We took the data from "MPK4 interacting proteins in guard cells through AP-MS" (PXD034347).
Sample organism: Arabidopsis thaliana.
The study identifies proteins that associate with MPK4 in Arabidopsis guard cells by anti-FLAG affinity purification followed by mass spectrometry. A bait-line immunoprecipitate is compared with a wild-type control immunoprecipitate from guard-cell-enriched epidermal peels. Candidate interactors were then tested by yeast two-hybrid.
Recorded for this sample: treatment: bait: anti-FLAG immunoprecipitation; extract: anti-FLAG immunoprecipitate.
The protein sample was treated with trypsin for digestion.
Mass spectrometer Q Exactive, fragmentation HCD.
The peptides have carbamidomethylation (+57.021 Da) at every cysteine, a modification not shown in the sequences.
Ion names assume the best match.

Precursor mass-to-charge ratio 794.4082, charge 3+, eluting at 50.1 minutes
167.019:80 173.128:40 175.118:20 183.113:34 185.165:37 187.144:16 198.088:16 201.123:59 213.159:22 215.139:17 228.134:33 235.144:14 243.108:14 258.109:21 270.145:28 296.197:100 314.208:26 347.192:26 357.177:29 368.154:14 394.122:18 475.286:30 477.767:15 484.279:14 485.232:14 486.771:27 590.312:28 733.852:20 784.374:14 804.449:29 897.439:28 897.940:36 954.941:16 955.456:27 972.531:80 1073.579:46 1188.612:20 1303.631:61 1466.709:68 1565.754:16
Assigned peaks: y3+ +AEK 347.192, y4+ +K 475.286, y5+ +D 590.312, y7+ +TI 804.449, y9+ +PA 972.531, y9++ 486.771, y10+ +T 1073.579, y11+ +D 1188.612, y12+ +N[+0.9840] 1303.631, y13+ +Y 1466.709, y13++ 733.852, y14+ +V 1565.754, b2+ +VT 201.123, b3+ +I 314.208, y9-H2O++ 477.767, b2-H2O+ 183.113, b3-H2O+ 296.197, a2+ 173.128, internal IV-CO 185.165, internal TI-CO 187.144, internal IV 213.159, internal TI 215.139, internal VQ 228.134, internal TPA 270.145, internal YN[+0.9840]D 394.122
Matches: {"VTIVQSSTVYN[+0.9840]DTPATIDKAEK": "75%", "VTIVQSSTVYN[+0.9840]DTPATLDKAEK": "20%"}
The sequence fits with Ile and with Leu.